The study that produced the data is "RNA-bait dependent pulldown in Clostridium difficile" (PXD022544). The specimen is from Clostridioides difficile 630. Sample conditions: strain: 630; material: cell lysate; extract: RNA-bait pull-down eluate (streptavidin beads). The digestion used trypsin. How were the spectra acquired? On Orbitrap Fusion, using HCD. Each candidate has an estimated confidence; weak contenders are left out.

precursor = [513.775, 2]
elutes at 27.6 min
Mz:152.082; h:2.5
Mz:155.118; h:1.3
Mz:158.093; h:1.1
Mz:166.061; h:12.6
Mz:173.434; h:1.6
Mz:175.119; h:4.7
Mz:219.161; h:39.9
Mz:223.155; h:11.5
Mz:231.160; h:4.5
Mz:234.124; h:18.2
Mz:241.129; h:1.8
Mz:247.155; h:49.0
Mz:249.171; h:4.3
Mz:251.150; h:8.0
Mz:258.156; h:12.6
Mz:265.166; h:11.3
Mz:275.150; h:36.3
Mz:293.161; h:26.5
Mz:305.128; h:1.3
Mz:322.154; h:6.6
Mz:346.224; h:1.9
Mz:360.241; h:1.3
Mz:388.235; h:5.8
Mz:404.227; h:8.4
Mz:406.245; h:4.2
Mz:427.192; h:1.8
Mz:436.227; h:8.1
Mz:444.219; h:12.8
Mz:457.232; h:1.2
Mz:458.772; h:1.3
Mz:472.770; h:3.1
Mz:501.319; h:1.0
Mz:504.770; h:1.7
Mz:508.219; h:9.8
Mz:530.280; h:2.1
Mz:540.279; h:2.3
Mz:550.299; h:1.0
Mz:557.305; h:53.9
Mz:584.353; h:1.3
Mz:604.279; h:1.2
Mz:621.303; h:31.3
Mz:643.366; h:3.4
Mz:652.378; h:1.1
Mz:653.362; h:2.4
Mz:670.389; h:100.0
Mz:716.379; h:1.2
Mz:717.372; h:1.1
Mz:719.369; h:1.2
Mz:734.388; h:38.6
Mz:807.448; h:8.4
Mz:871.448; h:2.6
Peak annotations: 175.12 = y1 +R, 322.15 = y2 +M[Oxidation], 508.22 = y4 +GE, 621.30 = y5 +L, 734.39 = y6 +I, 871.45 = y7 +H, 436.23 = y7++, 293.16 = b2 +[Acetyl]-IH, 406.25 = b3 +I, 158.09 = y1-NH3, 258.16 = y2-CH4SO, 305.13 = y2-NH3, 444.22 = y4-CH4SO, 557.31 = y5-CH4SO, 604.28 = y5-NH3, 670.39 = y6-CH4SO, 716.38 = y6-H2O, 807.45 = y7-CH4SO, 404.23 = y7-CH4SO++, 275.15 = b2-H2O, 388.24 = b3-H2O, 501.32 = b4-H2O, 265.17 = a2, 504.77 = parent-H2O++
Putative peptide: [Acetyl]-IHILGEM[Oxidation]R - leaning
Neutral mass: 1025.535 Da